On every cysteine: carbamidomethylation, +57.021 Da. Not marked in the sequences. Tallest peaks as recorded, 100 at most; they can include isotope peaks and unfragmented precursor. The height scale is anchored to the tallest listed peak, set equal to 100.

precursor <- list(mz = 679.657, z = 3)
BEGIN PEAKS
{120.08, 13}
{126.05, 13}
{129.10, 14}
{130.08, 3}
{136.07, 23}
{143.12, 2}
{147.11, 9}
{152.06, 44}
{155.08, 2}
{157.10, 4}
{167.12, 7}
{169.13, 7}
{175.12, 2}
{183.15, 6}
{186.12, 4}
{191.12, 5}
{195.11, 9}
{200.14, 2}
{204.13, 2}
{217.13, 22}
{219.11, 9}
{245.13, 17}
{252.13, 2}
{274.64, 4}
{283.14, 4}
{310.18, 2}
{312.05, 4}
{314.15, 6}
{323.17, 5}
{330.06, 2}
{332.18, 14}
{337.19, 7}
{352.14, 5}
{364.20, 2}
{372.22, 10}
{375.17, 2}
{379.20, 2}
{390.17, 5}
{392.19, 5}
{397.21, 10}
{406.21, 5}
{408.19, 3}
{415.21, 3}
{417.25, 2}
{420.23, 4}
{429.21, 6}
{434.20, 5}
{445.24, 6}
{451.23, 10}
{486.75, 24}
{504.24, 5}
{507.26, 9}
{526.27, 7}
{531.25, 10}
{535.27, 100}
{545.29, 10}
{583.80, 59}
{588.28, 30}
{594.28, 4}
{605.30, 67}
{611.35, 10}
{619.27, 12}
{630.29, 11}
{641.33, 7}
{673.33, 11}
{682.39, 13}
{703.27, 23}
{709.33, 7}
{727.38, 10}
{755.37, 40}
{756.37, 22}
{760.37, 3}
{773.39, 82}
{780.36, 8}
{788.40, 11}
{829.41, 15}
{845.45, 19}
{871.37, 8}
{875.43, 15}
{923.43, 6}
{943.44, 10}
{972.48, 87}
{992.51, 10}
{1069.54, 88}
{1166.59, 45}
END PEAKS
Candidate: QGPVS(ph)PGPAPPPSFIMSYK
Est. probability: 99%
Lower-ranked matches: none found
Mods: phosphorylation on S5 | Calculated monoisotopic mass: 2035.9479 Da | Intensity explained: 60% | Bonds covered: 11 of 18 | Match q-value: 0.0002 | Precursor neutral mass: 2035.949 Da | Order not shown by the fragments: Q1-P3, V4-G7, P8-A9, I15-M16
Peak identities:
- 147.11: y1 +K
- 310.18: y2 +Y
- 397.21: y3 +S
- 641.33: y5 +IM
- 788.40: y6 +F
- 875.43: y7 +S
- 972.48: y8 +P
- 486.75: y8(2+)
- 1069.54: y9 +P
- 535.27: y9(2+)
- 1166.59: y10 +P
- 583.80: y10(2+)
- 283.14: b3 +QGP
- 703.27: b7
- 871.37: b9 +PA
- 129.10: y1-H2O
- 130.08: y1-NH3
- 379.20: y3-H2O
- 429.21: y7-H2O(2+)
- 526.27: y9-H2O(2+)
- 364.20: b4-H2O
- 451.23: b5-H3PO4
- 605.30: b7-H3PO4
- 773.39: b9-H3PO4
- 155.08: internal-GP
- 167.12: internal-PP-CO
- 195.11: internal-PP
- 252.13: internal-PGP
- 323.17: internal-PGPA
- 420.23: internal-PGPAP
- 445.24: internal-PSFI
- 673.33: internal-PPSFIM
- 120.08: F immonium

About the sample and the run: Derived from Homo sapiens. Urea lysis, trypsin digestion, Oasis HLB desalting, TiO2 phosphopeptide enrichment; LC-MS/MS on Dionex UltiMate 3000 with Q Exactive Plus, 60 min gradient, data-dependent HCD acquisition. Sample conditions: material: cancer cell line. Proteolysis: trypsin. What were the spectra measured on? Q Exactive Plus.